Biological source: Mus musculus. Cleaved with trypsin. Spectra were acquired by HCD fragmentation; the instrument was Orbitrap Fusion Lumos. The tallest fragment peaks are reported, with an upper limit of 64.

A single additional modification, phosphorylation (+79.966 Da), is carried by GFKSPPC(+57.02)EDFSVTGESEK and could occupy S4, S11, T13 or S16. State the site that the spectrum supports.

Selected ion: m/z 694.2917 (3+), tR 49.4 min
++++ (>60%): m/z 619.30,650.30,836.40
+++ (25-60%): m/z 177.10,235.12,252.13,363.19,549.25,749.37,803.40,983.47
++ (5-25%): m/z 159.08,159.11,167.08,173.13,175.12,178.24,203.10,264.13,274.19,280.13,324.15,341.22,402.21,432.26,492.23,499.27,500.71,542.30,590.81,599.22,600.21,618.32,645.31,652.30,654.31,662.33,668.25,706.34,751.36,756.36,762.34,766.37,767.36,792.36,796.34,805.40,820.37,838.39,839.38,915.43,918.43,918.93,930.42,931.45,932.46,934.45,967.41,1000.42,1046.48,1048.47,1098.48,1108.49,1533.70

S4 bears the modification, and the peptide is GFKS(+79.97)PPC(+57.02)EDFSVTGESEK. S4 accounts for y8 at 836.40 and y9 at 983.47, which S11 cannot do. Compatible with y6 at 650.30, y7 at 749.37 and y8 at 836.40: S4. Not compatible: T13. For y6 at 650.30, y7 at 749.37 and y8 at 836.40, S4 gives a match and placement on S16 gives none.

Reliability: 0.99
Matched peaks:
177.10 a2
363.19 y3
402.21 b4-H3PO4
492.23 y4
499.27 b5-H3PO4
500.71 b9-H3PO4++
549.25 y5
650.30 y6
749.37 y7
756.36 b7-H3PO4
836.40 y8
983.47 y9
1000.42 b9-H3PO4